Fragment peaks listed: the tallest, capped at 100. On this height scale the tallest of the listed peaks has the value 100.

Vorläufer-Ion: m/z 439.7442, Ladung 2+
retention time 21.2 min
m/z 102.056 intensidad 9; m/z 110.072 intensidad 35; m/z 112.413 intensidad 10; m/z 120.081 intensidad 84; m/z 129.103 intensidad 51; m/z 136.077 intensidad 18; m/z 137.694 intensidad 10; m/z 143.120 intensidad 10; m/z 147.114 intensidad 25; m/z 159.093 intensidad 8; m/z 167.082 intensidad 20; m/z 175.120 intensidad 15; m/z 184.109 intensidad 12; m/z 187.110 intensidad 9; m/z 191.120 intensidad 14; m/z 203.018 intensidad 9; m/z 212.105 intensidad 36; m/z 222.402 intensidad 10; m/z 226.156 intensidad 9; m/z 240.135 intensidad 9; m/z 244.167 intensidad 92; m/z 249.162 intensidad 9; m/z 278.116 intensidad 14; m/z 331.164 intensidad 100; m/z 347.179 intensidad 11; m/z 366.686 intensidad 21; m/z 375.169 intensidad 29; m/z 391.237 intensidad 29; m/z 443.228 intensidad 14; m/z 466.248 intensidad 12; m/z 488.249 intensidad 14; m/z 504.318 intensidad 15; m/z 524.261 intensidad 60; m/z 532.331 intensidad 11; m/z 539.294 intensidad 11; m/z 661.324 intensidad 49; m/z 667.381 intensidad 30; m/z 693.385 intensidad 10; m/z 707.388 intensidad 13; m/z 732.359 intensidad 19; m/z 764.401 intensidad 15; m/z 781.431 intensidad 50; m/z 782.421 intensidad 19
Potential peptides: {"PNYIFPK": "confident, 99%"}
Modified residues: none
Chemical formula: C44H63N9O10
Monoisotopic mass: 877.4698 Da
Precursor error: +4.6 ppm
Explained intensity: 53%
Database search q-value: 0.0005
Species: Acididesulfobacillus acetoxydans
Neutral mass: 877.474 Da
Cleavage: one end was not made by the enzyme
Annotation:
ion	m/z
imm. F	120.08
y1-H2O	129.10
imm. Y	136.08
y1	147.11
a2	184.11
b2	212.11
y2-H2O	226.16
y2	244.17
int(NY)	278.12
a3	347.18
b3	375.17
y3	391.24
b4	488.25
y4	504.32
y5	667.38
b6	732.36
y6-NH3	764.40
y6	781.43

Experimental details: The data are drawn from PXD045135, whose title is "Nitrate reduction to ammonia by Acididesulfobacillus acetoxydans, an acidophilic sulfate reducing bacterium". The sample is from Acididesulfobacillus acetoxydans. Sample conditions: strain: DSM 29876; material: cells; medium: anoxic basal medium with glycerol and yeast extract; time: mid-exponential phase; treatment: sulfate as electron acceptor (20 mM sulfate). The protein sample was treated with trypsin for digestion. The fragmentation method was HCD, and the measurements were made on Orbitrap Exploris 480.